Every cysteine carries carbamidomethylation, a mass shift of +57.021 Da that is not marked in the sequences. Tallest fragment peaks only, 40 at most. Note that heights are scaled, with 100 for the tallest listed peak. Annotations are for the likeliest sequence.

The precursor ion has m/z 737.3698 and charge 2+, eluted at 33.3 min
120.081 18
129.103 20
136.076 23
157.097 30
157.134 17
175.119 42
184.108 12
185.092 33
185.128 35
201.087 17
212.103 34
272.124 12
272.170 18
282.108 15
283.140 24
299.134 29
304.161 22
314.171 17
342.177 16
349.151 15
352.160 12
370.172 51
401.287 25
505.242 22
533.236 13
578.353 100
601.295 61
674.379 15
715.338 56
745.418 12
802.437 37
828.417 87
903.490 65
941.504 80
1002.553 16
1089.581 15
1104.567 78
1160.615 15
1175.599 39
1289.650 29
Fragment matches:
- 175.119: y1
- 304.161: y2
- 601.295: y5
- 715.338: y6
- 828.417: y7
- 941.504: y8
- 1104.567: y9
- 1175.599: y10
- 1289.650: y11
- 185.092: b2
- 299.134: b3
- 370.172: b4
- 533.236: b5
- 282.108: b3-NH3
- 352.160: b4-H2O
- 157.097: a2
- 342.177: a4
- 505.242: a5
- 184.108: PN-CO internal
- 201.087: AE internal
- 212.103: PN internal
- 283.140: PNA internal
- 349.151: NAY internal
- 136.076: immonium Y
Leading candidate: SPNAYLLNPAEER [0.99]
Molecular formula: C64H100N18O22
Precursor mass error: -0.6 ppm
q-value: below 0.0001
Source protein: Neutral ceramidase (MXAN_0613, Q1DEP2)
Location: 206-218
Species: Myxococcus xanthus
Observed mass: 1472.725 Da

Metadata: The sample originates from Myxococcus xanthus DK 1622. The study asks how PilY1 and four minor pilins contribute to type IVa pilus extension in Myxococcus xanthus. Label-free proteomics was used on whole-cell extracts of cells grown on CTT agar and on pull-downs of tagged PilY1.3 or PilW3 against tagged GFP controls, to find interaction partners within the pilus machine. The sample: strain: DK1622 derivative. The digest was prepared with trypsin. Tandem mass spectra were obtained on Q Exactive.